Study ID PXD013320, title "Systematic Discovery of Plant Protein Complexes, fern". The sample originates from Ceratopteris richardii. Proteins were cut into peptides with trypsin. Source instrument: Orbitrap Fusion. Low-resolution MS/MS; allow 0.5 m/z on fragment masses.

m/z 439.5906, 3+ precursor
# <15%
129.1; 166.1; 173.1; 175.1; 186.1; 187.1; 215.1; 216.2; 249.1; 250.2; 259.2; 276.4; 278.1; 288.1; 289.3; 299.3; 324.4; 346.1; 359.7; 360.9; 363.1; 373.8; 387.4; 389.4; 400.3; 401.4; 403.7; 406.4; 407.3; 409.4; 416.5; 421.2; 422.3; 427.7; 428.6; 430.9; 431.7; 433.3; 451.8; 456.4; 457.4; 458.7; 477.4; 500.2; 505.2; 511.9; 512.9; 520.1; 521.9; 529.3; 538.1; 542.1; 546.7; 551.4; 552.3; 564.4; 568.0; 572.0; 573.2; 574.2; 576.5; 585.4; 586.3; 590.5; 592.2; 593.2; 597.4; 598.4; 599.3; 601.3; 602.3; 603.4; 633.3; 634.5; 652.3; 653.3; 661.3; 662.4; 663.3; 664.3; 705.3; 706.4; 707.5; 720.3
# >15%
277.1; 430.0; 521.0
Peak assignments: a2 (249.1), b2 (277.1), y5^2+ (299.3), b6^2+ (360.9), y3 (387.4), y8^2+ (456.4), b4 (505.2), y9-18^2+ (511.9), y9^2+ (521.0), y10^2+ (585.4), b5 (592.2), b5 isotope (593.2), y5 (597.4), y5 isotope (598.4)
Candidate: FEEVSKPLVLR (prob. 99%)
Modified residues: none; Calculated mass: 1315.7500 Da; Error: -0.0 ppm; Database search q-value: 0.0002; From protein: DJ-1/PfpI domain-containing protein (KP509_37G011600, A0A8T2Q6A4); Organism: Ceratopteris richardii